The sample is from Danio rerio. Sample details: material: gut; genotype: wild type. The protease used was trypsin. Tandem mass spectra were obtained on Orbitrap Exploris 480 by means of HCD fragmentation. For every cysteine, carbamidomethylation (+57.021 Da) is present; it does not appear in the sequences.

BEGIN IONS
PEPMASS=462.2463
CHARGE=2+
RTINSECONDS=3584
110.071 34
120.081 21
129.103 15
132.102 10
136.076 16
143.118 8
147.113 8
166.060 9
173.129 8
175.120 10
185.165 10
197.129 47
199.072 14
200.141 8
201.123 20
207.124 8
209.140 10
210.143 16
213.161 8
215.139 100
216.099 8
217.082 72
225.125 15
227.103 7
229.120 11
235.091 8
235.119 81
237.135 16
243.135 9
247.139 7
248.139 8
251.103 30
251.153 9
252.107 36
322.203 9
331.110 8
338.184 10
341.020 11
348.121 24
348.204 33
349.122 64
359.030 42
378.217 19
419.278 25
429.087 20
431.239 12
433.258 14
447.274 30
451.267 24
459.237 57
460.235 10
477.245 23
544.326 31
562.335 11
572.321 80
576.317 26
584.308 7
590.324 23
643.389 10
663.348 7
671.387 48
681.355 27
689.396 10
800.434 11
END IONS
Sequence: ELPHLVES (98%)
Modifications: none
Chemical formula: C41H66N10O14
Precursor mass error: +2.2 ppm
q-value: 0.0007
Taxon: Danio rerio
Cleavage: one end was not made by the enzyme
Peaks accounted for: 215.139 a2+; 572.321 b5-H2O+; 217.082 y2-H2O+; 459.237 b4-H2O+; 671.387 b6-H2O+; 110.071 Imm-H; 348.204 int(LPH); 447.274 int(PHLV); 681.355 y6+; 477.245 b4+; 590.324 b5+; 225.125 b2-H2O+; 562.335 a5+; 800.434 b7-H2O+; 689.396 b6+; 243.135 b2+; 235.091 y2+; 584.308 y5+; 663.348 y6-H2O+